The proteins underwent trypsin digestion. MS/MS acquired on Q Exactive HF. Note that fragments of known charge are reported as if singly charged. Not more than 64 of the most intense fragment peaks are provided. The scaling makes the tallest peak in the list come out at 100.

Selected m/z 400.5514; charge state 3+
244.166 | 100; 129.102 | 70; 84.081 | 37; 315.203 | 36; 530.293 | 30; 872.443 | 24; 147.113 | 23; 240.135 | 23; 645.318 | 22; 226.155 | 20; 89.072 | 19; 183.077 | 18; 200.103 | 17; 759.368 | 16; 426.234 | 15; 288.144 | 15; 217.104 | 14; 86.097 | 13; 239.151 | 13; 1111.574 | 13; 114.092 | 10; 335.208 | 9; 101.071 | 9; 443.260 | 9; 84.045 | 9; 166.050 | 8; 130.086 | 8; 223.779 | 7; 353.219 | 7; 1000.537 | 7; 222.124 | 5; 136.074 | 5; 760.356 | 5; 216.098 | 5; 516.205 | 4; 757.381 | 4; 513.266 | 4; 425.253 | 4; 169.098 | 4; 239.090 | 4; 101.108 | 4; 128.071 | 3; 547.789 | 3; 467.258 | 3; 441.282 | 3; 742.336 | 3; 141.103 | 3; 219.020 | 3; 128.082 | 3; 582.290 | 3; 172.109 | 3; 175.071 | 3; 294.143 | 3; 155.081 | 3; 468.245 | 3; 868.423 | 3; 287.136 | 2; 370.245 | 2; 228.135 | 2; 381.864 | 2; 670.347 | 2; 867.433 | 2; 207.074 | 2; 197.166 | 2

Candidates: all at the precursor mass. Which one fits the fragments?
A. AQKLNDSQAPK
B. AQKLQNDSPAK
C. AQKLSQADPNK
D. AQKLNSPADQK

AQKLNDSQAPK, option A. Matches among the b and y ions: 13 for A, 7 for B, 6 for C and 7 for D.

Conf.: 0.99
Peak identities: imm. Q-NH3 at 84.045, imm. K-NH3 at 84.081, imm. L/I at 86.097, imm. Q at 101.071, imm. K at 101.108, y1-H2O at 129.102, y1-NH3 at 130.086, AP-CO internal at 141.103, y1 at 147.113, AP internal at 169.098, a2 at 172.109, b2-NH3 at 183.077, b2 at 200.103, SQ internal at 216.098, y2-H2O at 226.155, LN internal at 228.135, y2 at 244.166, SQA internal at 287.136, y3 at 315.203, QKL internal at 370.245, y4-H2O at 425.253, y4-NH3 at 426.234, b4 at 441.282, y4 at 443.260, y5-NH3 at 513.266, y5 at 530.293, y6 at 645.318, b6 at 670.347, y7-NH3 at 742.336, b7 at 757.381, y7 at 759.368, b8-H2O at 867.433, b8-NH3 at 868.423, y8 at 872.443, y9 at 1000.537, y10-NH3 at 1111.574